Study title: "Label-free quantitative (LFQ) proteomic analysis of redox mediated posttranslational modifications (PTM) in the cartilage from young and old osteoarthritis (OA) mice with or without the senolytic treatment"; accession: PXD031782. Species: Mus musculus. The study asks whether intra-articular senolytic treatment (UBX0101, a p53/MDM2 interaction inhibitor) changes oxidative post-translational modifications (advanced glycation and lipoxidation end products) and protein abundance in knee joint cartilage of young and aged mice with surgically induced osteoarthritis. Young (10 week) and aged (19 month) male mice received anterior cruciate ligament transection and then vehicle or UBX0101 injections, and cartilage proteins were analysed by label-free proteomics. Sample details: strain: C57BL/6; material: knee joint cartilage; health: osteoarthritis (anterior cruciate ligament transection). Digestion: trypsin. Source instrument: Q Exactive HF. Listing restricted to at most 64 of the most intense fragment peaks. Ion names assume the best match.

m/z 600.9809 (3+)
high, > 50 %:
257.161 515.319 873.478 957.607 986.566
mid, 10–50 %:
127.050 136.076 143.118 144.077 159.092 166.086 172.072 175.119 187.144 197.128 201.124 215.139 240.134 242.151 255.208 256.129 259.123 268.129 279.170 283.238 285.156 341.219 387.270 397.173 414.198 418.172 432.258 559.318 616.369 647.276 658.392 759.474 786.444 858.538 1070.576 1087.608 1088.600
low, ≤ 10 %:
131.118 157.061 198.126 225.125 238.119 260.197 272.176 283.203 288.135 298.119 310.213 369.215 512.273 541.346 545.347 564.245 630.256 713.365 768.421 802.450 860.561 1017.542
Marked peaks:
y2 +LK 260.197
y5 +PSA 515.319
y6 +T 616.369
y7 +W 802.450
y10 +GGT 1017.542
b1 +[+57.0215]-N 172.072
b2 +L 285.156
b3 +E 414.198
b5 +WI 713.365
y4-NH3²⁺ 201.124
y11-H2O 1070.576
b2-NH3 268.129
b3-NH3 397.173
a1 144.077
a2 257.161
internal PSA-H2O 238.119
internal IAG 242.151
internal PSA 256.129
internal PSAL 369.215
Imm-W 159.092
Top hit: [+57.0215]-NLEWIAGGTWTPSALK, probability 0.85
Mods: carbamidomethylation on the N-terminus | Formula: C83H125N21O24 | Calculated mass: 1799.9206 Da | Precursor mass error: +0.1 ppm | Explained intensity: 35% | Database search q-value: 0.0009 | Protein's organism: Mus musculus